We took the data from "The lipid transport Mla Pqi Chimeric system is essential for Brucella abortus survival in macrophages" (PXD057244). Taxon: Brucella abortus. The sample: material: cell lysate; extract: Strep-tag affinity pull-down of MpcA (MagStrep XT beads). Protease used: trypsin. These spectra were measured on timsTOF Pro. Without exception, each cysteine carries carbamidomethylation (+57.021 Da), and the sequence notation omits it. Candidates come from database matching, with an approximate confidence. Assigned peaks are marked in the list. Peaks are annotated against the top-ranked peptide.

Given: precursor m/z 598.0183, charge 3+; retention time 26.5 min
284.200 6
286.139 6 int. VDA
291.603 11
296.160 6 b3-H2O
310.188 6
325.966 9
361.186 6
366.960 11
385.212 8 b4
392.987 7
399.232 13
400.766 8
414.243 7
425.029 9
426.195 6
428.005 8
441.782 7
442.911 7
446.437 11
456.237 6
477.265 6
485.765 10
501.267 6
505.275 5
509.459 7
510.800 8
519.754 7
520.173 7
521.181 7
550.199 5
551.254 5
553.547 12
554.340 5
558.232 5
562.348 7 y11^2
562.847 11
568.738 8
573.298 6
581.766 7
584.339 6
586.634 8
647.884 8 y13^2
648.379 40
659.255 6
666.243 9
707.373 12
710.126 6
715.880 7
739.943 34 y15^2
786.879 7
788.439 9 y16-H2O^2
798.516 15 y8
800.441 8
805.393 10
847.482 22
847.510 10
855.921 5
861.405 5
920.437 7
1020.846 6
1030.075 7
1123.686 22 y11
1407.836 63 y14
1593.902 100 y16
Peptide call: VVDALGNPIDGKGPIKAK, 90%
Modified residues: none; Monoisotopic mass: 1791.0254 Da; Intensity explained: 38%; Source protein: ATP synthase subunit alpha (atpA, Q57B86); Protein positions: 107-124; Protein's organism: Brucella abortus; Precursor neutral mass: 1791.033 Da; Order not shown by the fragments: G6-N7, P8-D10, G11-K18